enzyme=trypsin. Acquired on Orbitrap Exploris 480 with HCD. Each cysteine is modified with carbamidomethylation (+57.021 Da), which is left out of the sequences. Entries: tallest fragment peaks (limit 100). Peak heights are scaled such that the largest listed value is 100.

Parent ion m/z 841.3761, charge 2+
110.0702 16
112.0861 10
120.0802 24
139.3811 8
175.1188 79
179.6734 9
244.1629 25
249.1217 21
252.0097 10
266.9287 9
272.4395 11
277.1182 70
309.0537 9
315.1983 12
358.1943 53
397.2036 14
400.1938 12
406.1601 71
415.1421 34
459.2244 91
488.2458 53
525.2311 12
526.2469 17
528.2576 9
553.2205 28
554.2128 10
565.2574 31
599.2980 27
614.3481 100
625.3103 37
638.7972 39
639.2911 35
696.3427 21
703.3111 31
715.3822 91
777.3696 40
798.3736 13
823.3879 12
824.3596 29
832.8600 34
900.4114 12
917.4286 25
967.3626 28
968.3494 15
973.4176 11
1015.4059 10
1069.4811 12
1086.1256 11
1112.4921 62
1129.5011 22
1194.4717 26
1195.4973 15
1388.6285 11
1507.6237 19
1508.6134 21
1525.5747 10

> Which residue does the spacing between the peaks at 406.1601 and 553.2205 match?
Measured gap 147.0604 versus residue mass 147.0684: a match to phenylalanine (F).

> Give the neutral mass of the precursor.
Subtract 1.00728 from the m/z and multiply the result by 2: 1680.738 Da.

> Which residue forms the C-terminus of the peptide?
Arginine (R).

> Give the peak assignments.
112.0861 = immonium R-NH3, 120.0802 = immonium F, 175.1188 = y1, 249.1217 = a2, 277.1182 = b2, 406.1601 = b3, 415.1421 = internal PDSD, 459.2244 = y8++, 488.2458 = y4, 525.2311 = a4, 553.2205 = b4, 565.2574 = y10++, 638.7972 = y11++, 703.3111 = y12++, 715.3822 = y6, 832.8600 = prec-NH3++, 900.4114 = y8-NH3, 917.4286 = y8, 967.3626 = b8, 1112.4921 = y10-NH3, 1129.5011 = y10, 1388.6285 = y12-NH3, 1507.6237 = b13

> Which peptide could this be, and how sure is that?
FEEFPDSDARPSER (confidence 99%)

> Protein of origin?
Pyridoxine oxidase protein (RL1873, Q1MI43, Rhizobium johnstonii), residues 88 to 101.

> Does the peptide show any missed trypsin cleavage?
No missed sites.